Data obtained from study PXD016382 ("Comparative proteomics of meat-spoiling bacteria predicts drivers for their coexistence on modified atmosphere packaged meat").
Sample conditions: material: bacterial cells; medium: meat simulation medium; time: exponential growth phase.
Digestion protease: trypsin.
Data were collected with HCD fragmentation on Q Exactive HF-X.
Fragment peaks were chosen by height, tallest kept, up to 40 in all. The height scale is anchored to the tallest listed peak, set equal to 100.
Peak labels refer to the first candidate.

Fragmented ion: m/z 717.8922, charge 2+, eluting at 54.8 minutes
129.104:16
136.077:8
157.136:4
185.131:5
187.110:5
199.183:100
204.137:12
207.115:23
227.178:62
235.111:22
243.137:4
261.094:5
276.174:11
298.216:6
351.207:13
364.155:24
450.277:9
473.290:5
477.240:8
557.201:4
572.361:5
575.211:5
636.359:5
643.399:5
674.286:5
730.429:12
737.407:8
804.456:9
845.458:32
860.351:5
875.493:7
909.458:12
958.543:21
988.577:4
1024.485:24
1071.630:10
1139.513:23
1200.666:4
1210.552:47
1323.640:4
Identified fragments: Imm-Y at 136.077; a2 at 207.115; b2 at 235.111; b3 at 364.155; y4 at 473.290; b4 at 477.240; y5 at 572.361; y6 at 643.399; y7 at 730.429; y8 at 845.458; y9 at 958.543; y10 at 1071.630; y11 at 1200.666
Possible sequences:
  AYELIDSAVNLAR: 99%
PTMs: none; Elemental formula: C63H103N17O21; Mass error: +12.8 ppm; Explained intensity: 30%; Bond coverage: 8 of 12; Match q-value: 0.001; Protein match: Homocysteine S-methyltransferase (mmuM, A0AB35FZ49); Taxon: Leuconostoc gelidum; Neutral mass: 1433.770 Da; Stretches of unproven order: A1-Y2, N10-R13